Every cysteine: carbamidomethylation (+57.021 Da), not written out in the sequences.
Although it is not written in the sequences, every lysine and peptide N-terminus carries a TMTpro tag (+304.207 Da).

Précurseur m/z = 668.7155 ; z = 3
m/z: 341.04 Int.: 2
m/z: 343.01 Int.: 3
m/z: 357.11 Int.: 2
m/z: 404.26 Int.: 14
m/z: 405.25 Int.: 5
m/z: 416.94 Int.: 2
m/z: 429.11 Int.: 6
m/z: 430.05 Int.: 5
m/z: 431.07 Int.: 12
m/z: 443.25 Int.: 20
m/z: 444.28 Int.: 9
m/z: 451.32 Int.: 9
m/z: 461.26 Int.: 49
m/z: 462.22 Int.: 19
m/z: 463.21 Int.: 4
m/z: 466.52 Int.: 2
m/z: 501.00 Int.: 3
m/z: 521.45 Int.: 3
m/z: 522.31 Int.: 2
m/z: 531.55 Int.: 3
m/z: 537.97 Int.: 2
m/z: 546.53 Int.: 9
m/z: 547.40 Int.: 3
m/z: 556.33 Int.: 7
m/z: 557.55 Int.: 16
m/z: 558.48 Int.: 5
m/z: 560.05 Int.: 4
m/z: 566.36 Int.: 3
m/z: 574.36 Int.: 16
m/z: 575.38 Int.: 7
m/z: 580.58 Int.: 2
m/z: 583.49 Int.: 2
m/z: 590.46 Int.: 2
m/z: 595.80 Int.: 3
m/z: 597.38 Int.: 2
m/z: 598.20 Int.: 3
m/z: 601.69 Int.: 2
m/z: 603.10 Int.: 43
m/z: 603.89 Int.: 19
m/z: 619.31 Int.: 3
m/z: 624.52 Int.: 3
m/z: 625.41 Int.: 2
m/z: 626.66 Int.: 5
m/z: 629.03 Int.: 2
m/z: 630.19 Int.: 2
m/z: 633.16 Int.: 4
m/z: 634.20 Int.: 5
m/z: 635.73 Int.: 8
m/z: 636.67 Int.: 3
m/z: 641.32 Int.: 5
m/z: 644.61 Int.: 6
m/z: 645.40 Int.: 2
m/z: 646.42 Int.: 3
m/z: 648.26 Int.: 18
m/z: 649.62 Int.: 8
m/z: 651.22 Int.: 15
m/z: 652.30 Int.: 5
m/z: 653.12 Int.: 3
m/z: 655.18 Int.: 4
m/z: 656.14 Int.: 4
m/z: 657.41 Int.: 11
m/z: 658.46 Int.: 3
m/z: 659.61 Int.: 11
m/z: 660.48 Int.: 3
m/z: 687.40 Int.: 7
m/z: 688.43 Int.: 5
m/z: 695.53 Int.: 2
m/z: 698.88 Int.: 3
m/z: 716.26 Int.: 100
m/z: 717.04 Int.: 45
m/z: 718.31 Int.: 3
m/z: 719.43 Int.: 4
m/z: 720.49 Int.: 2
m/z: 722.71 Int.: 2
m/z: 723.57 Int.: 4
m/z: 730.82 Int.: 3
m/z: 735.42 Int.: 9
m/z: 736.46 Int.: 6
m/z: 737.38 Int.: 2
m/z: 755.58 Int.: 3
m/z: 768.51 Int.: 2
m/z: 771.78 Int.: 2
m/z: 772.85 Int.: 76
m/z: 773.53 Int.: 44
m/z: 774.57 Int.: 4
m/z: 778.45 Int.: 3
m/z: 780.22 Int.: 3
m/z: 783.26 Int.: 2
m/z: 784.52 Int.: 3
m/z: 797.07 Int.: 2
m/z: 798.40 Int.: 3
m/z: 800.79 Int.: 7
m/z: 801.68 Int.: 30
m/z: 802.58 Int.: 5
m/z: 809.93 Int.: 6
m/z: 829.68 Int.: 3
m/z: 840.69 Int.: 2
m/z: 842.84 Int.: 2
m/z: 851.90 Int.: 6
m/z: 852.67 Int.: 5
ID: LDAMPVCLLLLGTQR
Reliability: 0.99
Lower-ranked matches: none
Mods: only the fixed ones
Elemental formula: C82[13C]7H155N21[15N]2O24S2
Precursor mass error: +0.7 ppm
Organism: Homo sapiens
Measured neutral mass: 2003.125 Da
Annotation: y3 (404.26); y3 iso1 (405.25); y4-H2O (443.25); y4 (461.26); y4 iso1 (462.22); b7(2+) (546.53); y5 (574.36); y5 iso1 (575.38); b8(2+) (603.10); b9(2+) (659.61); y6 (687.40); b10(2+) (716.26); b4 (735.42); b11(2+) (772.85)

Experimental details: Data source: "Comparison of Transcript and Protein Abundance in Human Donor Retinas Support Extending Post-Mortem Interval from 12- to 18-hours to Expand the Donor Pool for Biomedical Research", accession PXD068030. Organism of origin: Homo sapiens. Recorded for this sample: material: retina (macular punch inferior to fovea); mixed in multiplex: post-mortem interval 12 h and 18 h, 7 donors; fraction: high pH fraction 35% acetonitrile. The enzyme used for digestion was trypsin. Spectra from Orbitrap Eclipse, fragmentation method CID. Fragment masses are of low resolution, good to about 0.5 m/z.